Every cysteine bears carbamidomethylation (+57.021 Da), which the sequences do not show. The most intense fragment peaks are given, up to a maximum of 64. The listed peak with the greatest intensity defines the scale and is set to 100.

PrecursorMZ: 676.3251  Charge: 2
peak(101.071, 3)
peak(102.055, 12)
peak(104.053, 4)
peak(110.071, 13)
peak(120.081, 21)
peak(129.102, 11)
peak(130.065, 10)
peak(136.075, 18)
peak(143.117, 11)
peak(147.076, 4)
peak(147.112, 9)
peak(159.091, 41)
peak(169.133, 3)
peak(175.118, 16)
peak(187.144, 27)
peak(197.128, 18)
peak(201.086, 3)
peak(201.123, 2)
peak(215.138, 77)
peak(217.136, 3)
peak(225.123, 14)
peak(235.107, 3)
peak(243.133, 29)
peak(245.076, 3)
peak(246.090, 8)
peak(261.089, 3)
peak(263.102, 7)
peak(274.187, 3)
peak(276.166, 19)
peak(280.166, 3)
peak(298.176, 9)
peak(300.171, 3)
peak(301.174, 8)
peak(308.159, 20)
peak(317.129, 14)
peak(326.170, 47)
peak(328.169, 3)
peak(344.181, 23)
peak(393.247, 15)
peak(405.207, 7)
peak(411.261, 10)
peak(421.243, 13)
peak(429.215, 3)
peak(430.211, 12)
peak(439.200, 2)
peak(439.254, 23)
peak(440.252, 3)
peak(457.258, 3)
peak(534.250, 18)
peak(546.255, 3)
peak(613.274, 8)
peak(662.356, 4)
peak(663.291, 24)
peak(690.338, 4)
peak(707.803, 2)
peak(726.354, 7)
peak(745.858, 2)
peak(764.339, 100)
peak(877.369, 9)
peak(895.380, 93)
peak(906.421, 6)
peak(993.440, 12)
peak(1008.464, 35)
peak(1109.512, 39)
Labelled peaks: 175.118 y1, 276.166 y2, 405.207 y3, 534.250 y4, 663.291 y5, 764.339 y6, 895.380 y7, 1008.464 y8, 1109.512 y9, 243.133 b2, 344.181 b3, 877.369 y7-18, 546.255 y9-18^2, 225.123 b2-18, 326.170 b3-18, 439.254 b4-18, 102.055 a1, 215.138 a2, 104.053 immonium M
Rank 1: ELTLMTEEETR, 99%
Chemical formula: C55H94N14O23S
Calculated monoisotopic mass: 1350.6337 Da
Precursor error: +1.4 ppm
Cleavages seen: 9 of 10
Order not fixed by the main ion series: E1-L2

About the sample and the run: Biological source: Homo sapiens. The sample: strain: K562; treatment: none (nuclear proteome); extract: nuclear extract, FASP digest; method: label-free, SAX fractionation; fraction: SAX pH 4. The sample was digested using trypsin. Fragmentation was done with HCD.